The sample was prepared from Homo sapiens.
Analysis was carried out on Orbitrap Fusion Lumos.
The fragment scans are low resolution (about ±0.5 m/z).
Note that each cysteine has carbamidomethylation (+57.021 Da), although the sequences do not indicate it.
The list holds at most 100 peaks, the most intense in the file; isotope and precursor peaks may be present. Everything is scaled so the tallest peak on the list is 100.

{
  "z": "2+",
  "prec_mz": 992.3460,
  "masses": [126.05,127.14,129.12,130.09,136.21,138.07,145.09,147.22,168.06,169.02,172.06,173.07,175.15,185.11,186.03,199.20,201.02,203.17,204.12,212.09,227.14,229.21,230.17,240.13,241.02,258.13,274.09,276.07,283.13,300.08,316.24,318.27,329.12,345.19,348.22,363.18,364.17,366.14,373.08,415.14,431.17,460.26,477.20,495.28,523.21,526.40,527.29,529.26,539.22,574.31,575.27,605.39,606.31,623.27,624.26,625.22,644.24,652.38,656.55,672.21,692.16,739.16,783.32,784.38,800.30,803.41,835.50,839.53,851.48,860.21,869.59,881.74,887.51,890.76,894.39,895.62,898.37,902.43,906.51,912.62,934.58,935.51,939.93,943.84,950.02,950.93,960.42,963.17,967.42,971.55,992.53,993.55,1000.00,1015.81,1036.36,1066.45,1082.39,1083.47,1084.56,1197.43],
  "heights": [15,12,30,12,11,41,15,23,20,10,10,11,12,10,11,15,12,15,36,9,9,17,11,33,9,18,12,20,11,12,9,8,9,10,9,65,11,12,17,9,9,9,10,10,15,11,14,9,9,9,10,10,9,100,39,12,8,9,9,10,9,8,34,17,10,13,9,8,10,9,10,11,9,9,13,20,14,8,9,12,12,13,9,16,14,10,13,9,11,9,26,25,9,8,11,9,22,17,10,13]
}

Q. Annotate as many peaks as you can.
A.
m/z 147.22: y1 +K
m/z 276.07: y2 +E
m/z 363.18: y3 +S
m/z 623.27: y5 +PY
m/z 783.32: y6 +C
m/z 898.37: y7 +D
m/z 145.09: b2 +GS
m/z 258.13: b3 +L
m/z 373.08: b4 +D
m/z 460.26: b5 +S
m/z 575.27: b6 +D
m/z 129.12: y1-H2O
m/z 967.42: y8-H3PO4
m/z 1082.39: y9-H3PO4
m/z 1197.43: y10-H3PO4
m/z 240.13: b3-H2O
m/z 672.21: b7-NH3
m/z 345.19: a4 or y3-H2O
m/z 136.21: imm(Y)
m/z 364.17: y3 isotope
m/z 624.26: y5 isotope
m/z 784.38: y6 isotope
m/z 1083.47: y9-H3PO4 isotope

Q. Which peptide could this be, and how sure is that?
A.
* GSLDSDNDDS(ph)DCPYSEK (0.98)

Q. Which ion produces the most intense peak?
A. The m/z 623.27 peak is y5, meaning the last 5 residues (PYSEK), charge 1+.

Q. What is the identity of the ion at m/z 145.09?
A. m/z 145.09 is identified as b2, representing the first 2 residues (GS), charge 1+.